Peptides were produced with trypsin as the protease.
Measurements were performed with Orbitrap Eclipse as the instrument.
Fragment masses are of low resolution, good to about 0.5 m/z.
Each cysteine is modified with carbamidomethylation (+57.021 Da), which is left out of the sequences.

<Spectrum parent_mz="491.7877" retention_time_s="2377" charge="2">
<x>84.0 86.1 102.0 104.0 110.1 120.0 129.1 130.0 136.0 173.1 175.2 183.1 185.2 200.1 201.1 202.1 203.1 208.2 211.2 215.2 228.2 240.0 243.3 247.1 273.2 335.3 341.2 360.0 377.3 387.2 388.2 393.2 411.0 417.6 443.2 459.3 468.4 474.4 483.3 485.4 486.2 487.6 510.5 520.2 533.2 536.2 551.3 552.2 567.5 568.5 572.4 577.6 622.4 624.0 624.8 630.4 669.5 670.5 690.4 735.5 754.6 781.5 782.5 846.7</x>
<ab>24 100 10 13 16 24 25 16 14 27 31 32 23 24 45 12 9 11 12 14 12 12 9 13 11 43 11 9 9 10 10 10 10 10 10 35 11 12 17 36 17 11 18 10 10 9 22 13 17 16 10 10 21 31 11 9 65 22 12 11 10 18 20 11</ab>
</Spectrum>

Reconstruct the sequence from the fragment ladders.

Taking the precursor at m/z 491.7877 with its charge of 2+, we get a neutral mass of 981.561 Da.

y series (read from the C-terminus; start 19.018, water plus a proton):
y1 175.2: +156.2 = R
y? 388.2: +213.0 = a gap that may be G + R, or N + V (this step gives no order)
y? 459.3: +71.1 = A
y? 572.4: +113.1 = L/I
y? 669.5: +97.1 = P
y? 782.5: +113.0 = L/I
MH+ minus the last y ion: 200.1 = a gap that may be A + E, or L/I + S, or T + V (this step gives no order)

That gives (200.1 Da)LPLA(213.0 Da)R; these steps do not settle the rest. L is written for L/I.

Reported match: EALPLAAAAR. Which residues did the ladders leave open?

EA weighs 200.080, for the gap of 200.1.
AAA weighs 213.111, for the gap of 213.0.
Peptide mass: 981.561 Da (calculated).

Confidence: firm
Ions assigned: 86.1 (imm. L/I), 102.0 (a1), 173.1 (a2), 175.2 (y1), 183.1 (b2-H2O), 201.1 (b2), 228.2 (y2-H2O), 335.3 (y7^2), 388.2 (y4), 393.2 (b4-H2O), 459.3 (y5), 572.4 (y6), 669.5 (y7), 670.5 (y7 M+1), 782.5 (y8)